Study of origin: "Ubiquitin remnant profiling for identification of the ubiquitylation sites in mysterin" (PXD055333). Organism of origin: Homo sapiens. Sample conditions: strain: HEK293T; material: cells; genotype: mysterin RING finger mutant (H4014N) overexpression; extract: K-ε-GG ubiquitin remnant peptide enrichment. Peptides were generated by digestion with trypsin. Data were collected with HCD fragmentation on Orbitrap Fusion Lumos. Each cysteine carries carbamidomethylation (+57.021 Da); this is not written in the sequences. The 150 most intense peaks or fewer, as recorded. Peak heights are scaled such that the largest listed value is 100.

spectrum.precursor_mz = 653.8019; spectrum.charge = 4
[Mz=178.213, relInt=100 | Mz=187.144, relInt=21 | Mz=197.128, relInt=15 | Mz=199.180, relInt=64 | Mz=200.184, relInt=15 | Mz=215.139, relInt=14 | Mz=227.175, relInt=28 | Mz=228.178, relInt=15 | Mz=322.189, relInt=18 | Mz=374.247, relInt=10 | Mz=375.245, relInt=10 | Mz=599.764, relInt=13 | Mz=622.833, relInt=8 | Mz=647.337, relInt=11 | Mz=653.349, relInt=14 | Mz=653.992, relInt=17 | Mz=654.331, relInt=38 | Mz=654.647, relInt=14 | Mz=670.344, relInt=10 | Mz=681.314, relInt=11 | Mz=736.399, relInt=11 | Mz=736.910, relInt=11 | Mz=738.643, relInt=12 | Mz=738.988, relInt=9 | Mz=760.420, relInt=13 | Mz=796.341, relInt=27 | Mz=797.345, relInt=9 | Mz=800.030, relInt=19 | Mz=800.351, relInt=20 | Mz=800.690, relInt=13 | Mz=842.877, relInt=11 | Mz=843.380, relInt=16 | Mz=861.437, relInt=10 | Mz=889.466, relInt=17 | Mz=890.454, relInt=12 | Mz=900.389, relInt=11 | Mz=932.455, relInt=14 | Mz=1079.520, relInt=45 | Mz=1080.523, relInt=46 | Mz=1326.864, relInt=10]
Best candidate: LTALDYHNPAGFNCK(gg)DETEFR (90%)
Chemical formula: C113H166N32O38S
Calculated mass: 2611.1761 Da
Precursor error: +0.9 ppm
Organism: Homo sapiens
Precursor neutral mass: 2611.178 Da
Annotated peaks: 1080.523 [b10-NH3 isotope], 1079.520 [b10-NH3], 796.341 [y6], 187.144 [a2], 800.030 [y19 3+], 322.189 [y2], 843.380 [y13 2+ isotope], 197.128 [b2-H2O], 215.139 [b2], 599.764 [y8 2+], 738.643 [y17 3+], 842.877 [y13 2+], 681.314 [y5], 797.345 [y6 isotope]